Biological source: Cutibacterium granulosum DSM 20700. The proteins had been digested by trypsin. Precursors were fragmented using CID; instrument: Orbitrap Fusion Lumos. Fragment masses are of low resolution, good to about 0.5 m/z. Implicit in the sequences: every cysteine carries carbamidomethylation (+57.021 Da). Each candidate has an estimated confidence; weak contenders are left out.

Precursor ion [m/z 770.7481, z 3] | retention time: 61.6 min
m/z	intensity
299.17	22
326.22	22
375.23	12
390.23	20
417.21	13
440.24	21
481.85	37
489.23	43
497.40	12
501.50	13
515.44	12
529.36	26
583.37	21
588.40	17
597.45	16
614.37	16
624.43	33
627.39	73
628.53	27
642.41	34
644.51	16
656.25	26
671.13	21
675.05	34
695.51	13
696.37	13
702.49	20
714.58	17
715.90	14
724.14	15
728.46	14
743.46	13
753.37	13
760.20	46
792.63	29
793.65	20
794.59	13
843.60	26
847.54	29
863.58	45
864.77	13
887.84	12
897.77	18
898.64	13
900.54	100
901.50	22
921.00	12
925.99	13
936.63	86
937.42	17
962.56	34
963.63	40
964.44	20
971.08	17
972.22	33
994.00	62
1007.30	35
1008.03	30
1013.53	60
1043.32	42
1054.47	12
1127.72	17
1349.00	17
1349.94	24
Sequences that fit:
- LLVNPVRPSWGEPYVDIAER: probable, 90%
PTMs: none
Molecular formula: C106H164N28O30
Theoretical neutral mass: 2309.2168 Da
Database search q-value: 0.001
Precursor neutral mass: 2309.222 Da
Order not shown by the fragments: V6-R7, P8-S9, W10-E12, P13-I17, A18-R20
Annotated peaks: 375.23 -> y3, 962.56 -> y8, 481.85 -> y8 2+, 760.20 -> y13 2+, 887.84 -> y15 2+, 624.43 -> y16 3+, 695.51 -> y18 3+, 326.22 -> b3, 440.24 -> b4, 792.63 -> b7, 489.23 -> b9 2+, 675.05 -> b12 2+, 714.58 -> b13-H2O 2+, 702.49 -> y6 or y12-H2O 2+